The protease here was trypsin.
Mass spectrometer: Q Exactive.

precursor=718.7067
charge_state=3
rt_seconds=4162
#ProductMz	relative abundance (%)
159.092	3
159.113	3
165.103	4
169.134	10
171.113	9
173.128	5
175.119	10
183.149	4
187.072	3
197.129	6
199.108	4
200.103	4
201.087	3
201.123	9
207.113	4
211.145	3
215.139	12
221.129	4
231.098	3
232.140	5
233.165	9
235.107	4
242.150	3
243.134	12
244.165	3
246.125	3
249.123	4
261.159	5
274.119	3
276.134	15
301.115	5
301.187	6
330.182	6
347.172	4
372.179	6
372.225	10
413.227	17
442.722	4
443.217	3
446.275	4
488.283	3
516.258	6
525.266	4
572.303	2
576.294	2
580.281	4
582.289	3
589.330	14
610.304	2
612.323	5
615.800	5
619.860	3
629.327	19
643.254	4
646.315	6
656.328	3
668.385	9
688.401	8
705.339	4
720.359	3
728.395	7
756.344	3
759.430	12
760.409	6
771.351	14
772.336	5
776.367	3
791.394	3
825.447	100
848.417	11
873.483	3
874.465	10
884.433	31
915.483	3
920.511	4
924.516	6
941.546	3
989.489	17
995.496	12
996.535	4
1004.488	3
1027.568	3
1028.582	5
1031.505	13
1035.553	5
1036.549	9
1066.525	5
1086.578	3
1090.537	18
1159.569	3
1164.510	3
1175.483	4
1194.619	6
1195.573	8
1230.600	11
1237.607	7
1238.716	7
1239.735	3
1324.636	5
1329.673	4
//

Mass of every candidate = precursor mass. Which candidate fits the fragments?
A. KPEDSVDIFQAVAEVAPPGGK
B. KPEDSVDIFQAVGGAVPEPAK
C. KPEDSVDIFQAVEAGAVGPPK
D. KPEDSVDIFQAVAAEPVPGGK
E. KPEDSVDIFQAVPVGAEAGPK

(E)
Matched b and y ions by option: 16 for A, 15 for B, 17 for C, 16 for D and 20 for E.

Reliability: 0.99
Peak annotations:
825.45  y9
884.43  b8
629.33  y7
413.23  y9^2
771.35  b7
1031.51  b9
995.50  b20-H2O^2
1230.60  b11
372.23  y4
728.40  y8
924.52  y10
516.26  b9^2
301.19  y3
615.80  b11^2
1329.67  b12
580.28  b10^2
525.27  internal PVGAEA
347.17  internal FQA
442.72  b8^2
643.25  internal PEDSVD
1159.57  b10
244.17  y2
656.33  b6
572.30  y6
Apparently also in the isolation window: LSFTDDAVTELAR (2+), giving y1 175.12, b2 201.12, y4 488.28, y5 589.33, y6 688.40, y8 874.47, y9 989.49, y10 1090.54, y11 1237.61, y12 1324.64